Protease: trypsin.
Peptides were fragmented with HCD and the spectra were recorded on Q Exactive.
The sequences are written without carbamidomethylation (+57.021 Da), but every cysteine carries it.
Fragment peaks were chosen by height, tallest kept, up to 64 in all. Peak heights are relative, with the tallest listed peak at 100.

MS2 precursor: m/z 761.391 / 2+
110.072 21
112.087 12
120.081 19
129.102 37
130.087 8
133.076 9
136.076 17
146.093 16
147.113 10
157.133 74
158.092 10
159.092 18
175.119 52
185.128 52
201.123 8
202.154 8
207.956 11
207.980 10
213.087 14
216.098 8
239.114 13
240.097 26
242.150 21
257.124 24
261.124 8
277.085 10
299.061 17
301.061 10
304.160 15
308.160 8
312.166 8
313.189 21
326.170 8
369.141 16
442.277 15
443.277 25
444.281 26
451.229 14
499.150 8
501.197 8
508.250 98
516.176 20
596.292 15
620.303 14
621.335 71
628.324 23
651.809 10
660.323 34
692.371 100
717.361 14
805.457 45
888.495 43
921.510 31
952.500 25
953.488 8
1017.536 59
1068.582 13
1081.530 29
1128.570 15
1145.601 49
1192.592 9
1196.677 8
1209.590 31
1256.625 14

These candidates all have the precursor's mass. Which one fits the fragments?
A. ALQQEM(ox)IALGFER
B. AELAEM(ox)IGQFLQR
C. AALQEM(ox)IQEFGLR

Final answer: A, ALQQEM(ox)IALGFER. Looking at matched b and y ions, we get 11 for A, 1 for B and 2 for C.

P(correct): 0.99
Matched peaks:
ion	m/z
imm(R-NH3)	112.087
imm(F)	120.081
a2+	157.133
y1-NH3+	158.092
y1+	175.119
b2+	185.128
int(LQ)	242.150
int(QQ)	257.124
int(M(ox)I)	261.124
int(EM(ox))	277.085
y2+	304.160
b3+	313.189
y3+	451.229
y4+	508.250
y10-H2O++	596.292
y5+	621.335
y11-H2O++	660.323
y6+	692.371
y12-NH3++	717.361
y7+	805.457
y8-CH4SO+	888.495
y9-CH4SO+	1017.536
y9+	1081.530
y10+	1209.590